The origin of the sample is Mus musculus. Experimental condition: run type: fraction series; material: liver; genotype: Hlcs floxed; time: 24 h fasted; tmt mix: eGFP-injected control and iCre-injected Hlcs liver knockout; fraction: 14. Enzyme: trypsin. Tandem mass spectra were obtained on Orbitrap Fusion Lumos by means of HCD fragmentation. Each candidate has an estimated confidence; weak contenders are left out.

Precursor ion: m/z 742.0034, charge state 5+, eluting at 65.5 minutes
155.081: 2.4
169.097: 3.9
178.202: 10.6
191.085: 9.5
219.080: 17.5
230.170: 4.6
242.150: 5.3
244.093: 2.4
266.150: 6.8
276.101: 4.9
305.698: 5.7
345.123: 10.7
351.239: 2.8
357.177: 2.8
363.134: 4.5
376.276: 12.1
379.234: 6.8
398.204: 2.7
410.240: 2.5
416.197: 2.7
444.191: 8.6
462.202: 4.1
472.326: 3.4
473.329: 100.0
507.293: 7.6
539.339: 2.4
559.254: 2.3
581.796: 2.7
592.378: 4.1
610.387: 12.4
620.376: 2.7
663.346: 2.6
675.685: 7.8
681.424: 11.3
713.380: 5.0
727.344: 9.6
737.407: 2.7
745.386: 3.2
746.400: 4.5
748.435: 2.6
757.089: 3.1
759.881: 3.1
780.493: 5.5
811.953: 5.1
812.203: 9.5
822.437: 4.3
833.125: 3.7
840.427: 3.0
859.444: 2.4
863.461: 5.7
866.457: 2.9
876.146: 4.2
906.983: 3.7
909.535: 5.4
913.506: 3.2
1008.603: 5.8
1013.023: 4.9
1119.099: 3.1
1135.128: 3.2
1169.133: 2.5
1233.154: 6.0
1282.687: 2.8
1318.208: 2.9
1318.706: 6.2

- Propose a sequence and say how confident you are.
  1. M[Oxidation]AGSVPPALQLQDLTALEERHPDLVVEVAHPK[TMT6plex] (prob. 0.99)

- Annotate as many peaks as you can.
  155.081 is b2-CH4SO, 169.097 is internal PA, 191.085 is a2, 219.080 is b2, 230.170 is cleaved tag, 242.150 is internal LQ, 244.093 is internal QD, 266.150 is internal PPA, 276.101 is b3, 305.698 is y3^2, 345.123 is b4-H2O, 357.177 is internal LQD, 363.134 is b4, 376.276 is y1, 379.234 is internal PPAL, 398.204 is b5-CH4SO, 410.240 is internal PALQ, 444.191 is b5-H2O, 462.202 is b5, 473.329 is y2, 507.293 is internal PPALQ, 559.254 is b6, 592.378 is y3-H2O, 610.387 is y3, 620.376 is internal PPALQL, 663.346 is b8-CH4SO, 681.424 is y4, 727.344 is b8, 757.089 is y18^3, 780.493 is y5, 833.125 is y20^3, 840.427 is b9, 909.535 is y6, 913.506 is y22^3, 1008.603 is y7, 1135.128 is y18^2